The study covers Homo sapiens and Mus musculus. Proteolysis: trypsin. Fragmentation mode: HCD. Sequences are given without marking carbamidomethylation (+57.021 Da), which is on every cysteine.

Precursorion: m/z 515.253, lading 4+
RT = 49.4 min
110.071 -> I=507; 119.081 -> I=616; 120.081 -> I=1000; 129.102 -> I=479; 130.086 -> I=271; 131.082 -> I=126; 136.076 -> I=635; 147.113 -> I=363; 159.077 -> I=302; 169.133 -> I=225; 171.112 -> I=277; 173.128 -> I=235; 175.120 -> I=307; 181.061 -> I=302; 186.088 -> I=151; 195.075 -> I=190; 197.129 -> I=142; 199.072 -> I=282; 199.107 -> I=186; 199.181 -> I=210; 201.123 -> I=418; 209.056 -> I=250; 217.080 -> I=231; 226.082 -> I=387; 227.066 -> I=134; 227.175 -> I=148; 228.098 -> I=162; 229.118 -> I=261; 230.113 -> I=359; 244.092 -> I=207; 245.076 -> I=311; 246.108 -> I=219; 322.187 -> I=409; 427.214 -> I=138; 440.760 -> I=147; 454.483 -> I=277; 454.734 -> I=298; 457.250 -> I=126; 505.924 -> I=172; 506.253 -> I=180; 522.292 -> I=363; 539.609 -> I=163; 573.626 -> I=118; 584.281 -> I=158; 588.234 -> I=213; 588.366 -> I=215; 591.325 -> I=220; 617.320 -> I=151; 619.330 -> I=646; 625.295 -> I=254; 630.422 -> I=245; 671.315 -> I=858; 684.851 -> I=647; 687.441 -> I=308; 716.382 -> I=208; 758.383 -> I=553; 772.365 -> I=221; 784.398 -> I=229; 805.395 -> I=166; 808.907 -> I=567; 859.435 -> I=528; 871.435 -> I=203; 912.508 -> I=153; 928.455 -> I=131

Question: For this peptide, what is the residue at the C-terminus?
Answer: Arginine, i.e. R.

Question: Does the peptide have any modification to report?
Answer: Nope.

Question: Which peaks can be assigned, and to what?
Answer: 175.120 y1 +R, 440.760 y7^2, 522.292 y8^2 +Y, 619.330 y10^2 +GH, 684.851 y11^2 +M, 758.383 y12^2 +F, 505.924 y12^3, 808.907 y13^2 +T, 539.609 y13^3, 859.435 y14^2 +T, 454.483 y15^4 +P, 244.092 b2 +EN, 226.082 b2-18, 227.066 b2-17, 110.071 Imm-H, 120.081 Imm-F, 136.076 Imm-Y, 454.734 y15^4+i

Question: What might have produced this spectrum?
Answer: ENPTTFMGHYLHEVARR
Match probability: 0.99